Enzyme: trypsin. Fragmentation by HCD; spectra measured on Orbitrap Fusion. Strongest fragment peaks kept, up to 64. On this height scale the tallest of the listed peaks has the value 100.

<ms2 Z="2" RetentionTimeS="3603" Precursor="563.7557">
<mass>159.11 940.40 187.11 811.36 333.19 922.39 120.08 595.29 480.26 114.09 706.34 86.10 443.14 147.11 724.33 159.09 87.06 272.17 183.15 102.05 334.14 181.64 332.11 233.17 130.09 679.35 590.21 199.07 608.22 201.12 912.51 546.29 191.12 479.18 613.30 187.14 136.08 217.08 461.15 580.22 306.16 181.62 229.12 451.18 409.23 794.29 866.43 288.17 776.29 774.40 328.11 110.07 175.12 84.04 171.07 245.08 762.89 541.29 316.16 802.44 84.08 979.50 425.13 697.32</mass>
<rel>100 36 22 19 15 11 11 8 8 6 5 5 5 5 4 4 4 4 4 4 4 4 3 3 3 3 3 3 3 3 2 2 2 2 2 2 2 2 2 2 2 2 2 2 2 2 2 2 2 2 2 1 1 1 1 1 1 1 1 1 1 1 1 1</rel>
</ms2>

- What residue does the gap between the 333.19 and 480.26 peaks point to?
  Observed difference: 147.07. Matching residue: phenylalanine (F). Residue mass: 147.07.

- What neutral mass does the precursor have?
  Multiplying (m/z − 1.00728) by 2 gives a neutral mass of 1125.497 Da.

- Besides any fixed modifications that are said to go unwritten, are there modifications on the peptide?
  No.

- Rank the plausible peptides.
  #1 SVESEDFWK	very high, 99%

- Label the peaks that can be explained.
  y1+ 147.11
y2+ 333.19
y3+ 480.26
y4+ 595.29
y5+ 724.33
y6+ 811.36
y7+ 940.40
b2+ 187.11
y1-NH3+ 130.09
y7-H2O+ 922.39
a2+ 159.11
int. ES-H2O 199.07
int. VE-CO 201.12
int. ES 217.08
int. VE 229.12
int. ED 245.08
int. SED 332.11
int. ESED 461.15
int. SEDF 479.18
Imm-E-H2O 84.04
Imm-K-NH3 84.08
Imm-E 102.05
Imm-F 120.08
Imm-W 159.09

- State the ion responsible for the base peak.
  What appears at m/z 159.11 is a2+, namely the first 2 residues (SV), charge 1+, minus CO.